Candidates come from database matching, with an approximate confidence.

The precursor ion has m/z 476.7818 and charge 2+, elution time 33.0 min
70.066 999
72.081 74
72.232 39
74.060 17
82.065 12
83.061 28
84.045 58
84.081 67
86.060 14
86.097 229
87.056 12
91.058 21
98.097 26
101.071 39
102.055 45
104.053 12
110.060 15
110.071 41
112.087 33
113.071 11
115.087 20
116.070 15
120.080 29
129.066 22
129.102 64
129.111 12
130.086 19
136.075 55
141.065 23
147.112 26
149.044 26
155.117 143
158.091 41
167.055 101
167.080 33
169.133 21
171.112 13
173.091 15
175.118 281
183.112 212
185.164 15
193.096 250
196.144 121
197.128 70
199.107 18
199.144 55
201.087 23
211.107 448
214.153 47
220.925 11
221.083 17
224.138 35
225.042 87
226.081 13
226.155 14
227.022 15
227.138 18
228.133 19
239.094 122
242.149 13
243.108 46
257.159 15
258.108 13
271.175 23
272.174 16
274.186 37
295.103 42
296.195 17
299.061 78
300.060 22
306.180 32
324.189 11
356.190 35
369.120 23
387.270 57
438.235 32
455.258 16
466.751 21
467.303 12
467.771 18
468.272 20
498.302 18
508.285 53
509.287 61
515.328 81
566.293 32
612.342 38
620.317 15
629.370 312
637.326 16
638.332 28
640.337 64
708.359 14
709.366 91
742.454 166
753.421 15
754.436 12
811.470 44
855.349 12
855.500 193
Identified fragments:
175.118  y1
272.174  y2
173.091  b2
158.091  y1-NH3
467.303  y4-NH3
74.060  a1
467.771  p-H2O^2
468.272  p-NH3^2
70.066  immonium P
72.081  immonium V
84.045  immonium Q-NH3
86.097  immonium L/I
101.071  immonium Q
112.087  immonium R-NH3
Plausible peptides: {"TAQPALVPR": 0.75, "none of these": 0.25}

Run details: The sample originates from Nitrospira moscoviensis. Recorded for this sample: run type: fraction series; strain: M-1; genome: NZ_CP011801.1; material: cells; medium: NOB mineral salts medium with nitrite; setting: membrane bioreactor, steady state; extract: soluble protein fraction, high pH reversed-phase fractionated; fraction: high pH fraction 3. The proteins were cleaved with trypsin. Data were collected on Q Exactive.